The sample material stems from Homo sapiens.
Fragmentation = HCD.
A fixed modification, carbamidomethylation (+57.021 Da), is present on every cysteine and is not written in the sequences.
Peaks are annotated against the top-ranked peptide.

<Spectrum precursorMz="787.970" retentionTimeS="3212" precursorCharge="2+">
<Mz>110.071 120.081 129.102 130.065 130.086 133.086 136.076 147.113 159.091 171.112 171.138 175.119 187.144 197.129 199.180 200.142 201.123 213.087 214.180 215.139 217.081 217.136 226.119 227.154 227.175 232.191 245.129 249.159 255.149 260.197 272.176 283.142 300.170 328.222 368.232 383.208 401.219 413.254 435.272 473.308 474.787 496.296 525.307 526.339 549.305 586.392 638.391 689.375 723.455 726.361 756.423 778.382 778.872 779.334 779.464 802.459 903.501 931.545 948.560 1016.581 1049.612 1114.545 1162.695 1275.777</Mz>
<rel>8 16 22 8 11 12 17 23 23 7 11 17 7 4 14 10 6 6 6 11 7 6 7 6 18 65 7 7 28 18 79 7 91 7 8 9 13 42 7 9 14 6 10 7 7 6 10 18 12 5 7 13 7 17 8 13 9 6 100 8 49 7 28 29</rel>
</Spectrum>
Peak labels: {"147.113": "y1 +K", "260.197": "y2 +I", "473.308": "y4 +NV", "586.392": "y5 +L", "723.455": "y6 +H", "948.560": "y8 +PQ", "474.787": "y8++", "1049.612": "y9 +T", "525.307": "y9++", "1162.695": "y10 +L", "1275.777": "y11 +L", "638.391": "y11++", "300.170": "b2 +WL", "413.254": "b3 +L", "526.339": "b4 +L", "129.102": "y1-H2O", "130.086": "y1-NH3", "931.545": "y8-NH3", "272.176": "a2", "779.464": "parent-NH3++", "187.144": "int(LT-CO)", "197.129": "int(LT-H2O)", "199.180": "int(LL-CO)", "215.139": "int(LT)", "226.119": "int(PQ)", "227.175": "int(LL)", "328.222": "int(LLT)", "689.375": "int(PQHLNV)", "110.071": "immonium H", "159.091": "immonium W"}
Candidate sequences: {"WLLLTPQHLNVIK": "99%"}
PTMs: none; Matched intensity: 64%; Bonds covered: 9 of 12; Species: Homo sapiens; Observed mass: 1573.925 Da